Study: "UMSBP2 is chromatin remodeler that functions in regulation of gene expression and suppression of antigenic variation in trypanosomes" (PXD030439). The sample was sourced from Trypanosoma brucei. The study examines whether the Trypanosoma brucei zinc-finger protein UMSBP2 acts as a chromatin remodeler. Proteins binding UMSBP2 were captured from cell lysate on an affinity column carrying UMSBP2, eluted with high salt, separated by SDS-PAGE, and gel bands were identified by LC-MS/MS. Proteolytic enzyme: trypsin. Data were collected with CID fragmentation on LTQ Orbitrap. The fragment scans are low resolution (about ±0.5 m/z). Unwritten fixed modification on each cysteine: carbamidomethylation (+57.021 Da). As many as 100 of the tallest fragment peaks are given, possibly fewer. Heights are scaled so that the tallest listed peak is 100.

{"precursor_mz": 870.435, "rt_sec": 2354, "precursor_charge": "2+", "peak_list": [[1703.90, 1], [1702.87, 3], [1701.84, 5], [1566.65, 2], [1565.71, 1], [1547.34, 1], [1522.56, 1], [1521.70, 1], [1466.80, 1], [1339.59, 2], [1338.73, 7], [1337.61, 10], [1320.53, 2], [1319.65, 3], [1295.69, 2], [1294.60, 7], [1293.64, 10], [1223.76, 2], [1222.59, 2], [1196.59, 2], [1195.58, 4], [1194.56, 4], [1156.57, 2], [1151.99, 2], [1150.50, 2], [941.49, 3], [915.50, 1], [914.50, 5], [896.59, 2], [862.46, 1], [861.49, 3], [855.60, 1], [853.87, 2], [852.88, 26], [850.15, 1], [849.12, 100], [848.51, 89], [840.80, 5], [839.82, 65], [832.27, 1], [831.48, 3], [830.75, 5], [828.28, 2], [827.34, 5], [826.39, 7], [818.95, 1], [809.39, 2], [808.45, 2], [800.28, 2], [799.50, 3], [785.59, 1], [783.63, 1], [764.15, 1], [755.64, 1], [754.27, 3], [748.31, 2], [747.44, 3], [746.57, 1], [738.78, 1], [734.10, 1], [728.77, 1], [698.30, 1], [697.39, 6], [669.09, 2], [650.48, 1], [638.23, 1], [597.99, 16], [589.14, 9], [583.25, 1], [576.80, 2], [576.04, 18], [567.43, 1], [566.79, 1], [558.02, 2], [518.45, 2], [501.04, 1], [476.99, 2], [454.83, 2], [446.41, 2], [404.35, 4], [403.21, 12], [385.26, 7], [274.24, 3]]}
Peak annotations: no ion series assigned
Possible peptides: no confident match
Neutral mass: 1738.855 Da